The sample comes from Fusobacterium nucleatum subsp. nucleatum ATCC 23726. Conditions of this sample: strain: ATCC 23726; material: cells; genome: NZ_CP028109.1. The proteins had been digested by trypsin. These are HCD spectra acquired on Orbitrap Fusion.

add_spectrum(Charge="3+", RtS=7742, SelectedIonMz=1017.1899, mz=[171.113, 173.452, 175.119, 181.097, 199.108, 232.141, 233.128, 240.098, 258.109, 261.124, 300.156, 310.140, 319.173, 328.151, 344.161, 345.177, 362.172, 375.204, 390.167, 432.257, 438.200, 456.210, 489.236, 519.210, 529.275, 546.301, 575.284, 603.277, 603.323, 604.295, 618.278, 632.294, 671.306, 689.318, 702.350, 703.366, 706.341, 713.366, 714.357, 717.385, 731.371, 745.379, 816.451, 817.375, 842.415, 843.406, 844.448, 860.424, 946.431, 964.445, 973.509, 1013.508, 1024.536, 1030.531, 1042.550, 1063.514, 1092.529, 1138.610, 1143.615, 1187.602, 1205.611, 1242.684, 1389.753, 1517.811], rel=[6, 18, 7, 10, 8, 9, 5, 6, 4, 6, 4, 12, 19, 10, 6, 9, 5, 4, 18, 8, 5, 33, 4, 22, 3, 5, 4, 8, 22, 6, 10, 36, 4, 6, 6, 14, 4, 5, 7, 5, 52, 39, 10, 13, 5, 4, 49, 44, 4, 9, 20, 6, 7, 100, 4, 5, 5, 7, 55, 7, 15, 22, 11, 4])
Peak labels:
- internal LG, 171.113
- y1, 175.119
- internal PT-H2O, 181.097
- internal PT, 199.108
- y2, 232.141
- internal PY-CO, 233.128
- internal EQ-H2O, 240.098
- internal EQ, 258.109
- internal PY, 261.124
- internal GIE, 300.156
- internal PTE-H2O, 310.140
- y3, 319.173
- internal PTE, 328.151
- internal PTY-H2O, 344.161
- internal PTY, 362.172
- internal QFV, 375.204
- internal PYE, 390.167
- y4, 432.257
- internal PTEQ, 456.210
- b4, 489.236
- internal PYEE, 519.210
- y5-NH3, 529.275
- y5, 546.301
- internal PTEQF, 603.277
- y6, 603.323
- b5, 618.278
- internal PYEEL, 632.294
- internal PTYPTE, 689.318
- internal PTEQFV, 702.350
- y7-H2O, 713.366
- y7-NH3, 714.357
- internal PYEELI, 745.379
- a7, 816.451
- y8-H2O, 842.415
- y8-NH3, 843.406
- b7, 844.448
- y8, 860.424
- y9, 973.509
- y10-NH3, 1013.508
- b9-H2O, 1024.536
- y10, 1030.531
- b9, 1042.550
- y11, 1143.615
- b10-H2O, 1187.602
- b10, 1205.611
- y12, 1242.684
- y13, 1389.753
- y14, 1517.811
Match: VPYEELIPTYPTEQFVLGIEQGNISGR (prob. 0.99)
Mods: none
Theoretical neutral mass: 3048.5444 Da
Backbone bonds with an ion: 18 of 26
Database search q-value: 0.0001
Precursor neutral mass: 3048.548 Da
Order taken from the database: V1-E4, P8-T9, P11-E13, E20-Q21